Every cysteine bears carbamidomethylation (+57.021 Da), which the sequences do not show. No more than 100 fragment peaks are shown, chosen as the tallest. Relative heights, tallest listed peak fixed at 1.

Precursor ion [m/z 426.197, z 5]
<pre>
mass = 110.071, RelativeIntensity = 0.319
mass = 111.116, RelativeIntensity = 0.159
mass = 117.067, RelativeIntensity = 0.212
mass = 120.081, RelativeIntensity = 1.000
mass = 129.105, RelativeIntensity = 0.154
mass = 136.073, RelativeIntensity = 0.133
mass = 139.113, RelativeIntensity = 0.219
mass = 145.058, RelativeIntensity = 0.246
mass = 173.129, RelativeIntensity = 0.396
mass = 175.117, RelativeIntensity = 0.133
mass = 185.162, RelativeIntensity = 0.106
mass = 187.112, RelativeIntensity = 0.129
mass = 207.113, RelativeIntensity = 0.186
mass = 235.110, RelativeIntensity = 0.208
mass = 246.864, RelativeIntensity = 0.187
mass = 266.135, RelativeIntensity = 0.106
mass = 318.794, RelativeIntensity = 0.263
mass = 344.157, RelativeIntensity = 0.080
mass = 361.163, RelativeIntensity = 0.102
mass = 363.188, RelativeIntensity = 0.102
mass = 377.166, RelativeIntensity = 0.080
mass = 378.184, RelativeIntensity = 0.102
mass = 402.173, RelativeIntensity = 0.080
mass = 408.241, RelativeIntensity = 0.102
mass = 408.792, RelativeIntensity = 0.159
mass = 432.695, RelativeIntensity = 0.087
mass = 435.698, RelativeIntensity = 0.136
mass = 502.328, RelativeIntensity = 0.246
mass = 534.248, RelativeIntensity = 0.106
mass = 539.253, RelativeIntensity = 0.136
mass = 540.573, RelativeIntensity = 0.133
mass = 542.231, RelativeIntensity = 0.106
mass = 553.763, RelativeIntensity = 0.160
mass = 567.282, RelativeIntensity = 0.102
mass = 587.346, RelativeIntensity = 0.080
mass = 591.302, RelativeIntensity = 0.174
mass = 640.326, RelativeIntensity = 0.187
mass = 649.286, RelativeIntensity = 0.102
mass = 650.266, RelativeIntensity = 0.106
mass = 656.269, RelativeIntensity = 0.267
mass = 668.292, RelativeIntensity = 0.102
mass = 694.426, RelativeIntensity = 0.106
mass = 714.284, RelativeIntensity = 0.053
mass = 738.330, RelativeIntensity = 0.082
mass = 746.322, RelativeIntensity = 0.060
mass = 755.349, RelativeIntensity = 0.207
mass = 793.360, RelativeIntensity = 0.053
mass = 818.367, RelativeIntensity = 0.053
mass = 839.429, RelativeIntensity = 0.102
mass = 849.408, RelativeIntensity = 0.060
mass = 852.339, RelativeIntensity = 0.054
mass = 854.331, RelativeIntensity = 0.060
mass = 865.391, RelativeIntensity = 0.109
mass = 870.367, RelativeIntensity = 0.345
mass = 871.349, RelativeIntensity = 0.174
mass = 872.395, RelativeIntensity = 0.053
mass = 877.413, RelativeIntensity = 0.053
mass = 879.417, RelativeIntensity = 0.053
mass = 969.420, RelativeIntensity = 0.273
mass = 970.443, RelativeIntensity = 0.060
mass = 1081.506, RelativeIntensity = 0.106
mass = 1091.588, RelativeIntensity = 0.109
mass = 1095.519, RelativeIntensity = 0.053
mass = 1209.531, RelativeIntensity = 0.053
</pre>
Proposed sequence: GSFSIQHTYHVDVNDHDR (confident)
Formula: C91H131N29O31; Explained intensity: 39%; Bond coverage: 9 of 17; Taxon: Pongo pygmaeus; Order taken from the database: G1-S2, F3-I5, Q6-Y9, D15-D17
Peaks accounted for:
- 110.07: Imm-H
- 117.07: a2
- 120.08: Imm-F
- 136.07: Imm-Y
- 145.06: b2
- 175.12: y1
- 402.17: HTY internal
- 542.23: y4
- 553.76: y9^2
- 656.27: y5
- 738.33: y6-17
- 755.35: y6
- 793.36: b14^2
- 818.37: y13^2
- 852.34: y7-18
- 870.37: y7
- 969.42: y8

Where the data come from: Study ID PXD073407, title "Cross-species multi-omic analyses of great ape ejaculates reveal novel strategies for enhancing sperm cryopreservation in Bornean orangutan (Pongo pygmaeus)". Species in the dataset: Pan troglodytes and Pongo pygmaeus. Sample details: material: seminal plasma. Digestion protease: trypsin. The spectra were recorded on Orbitrap Fusion.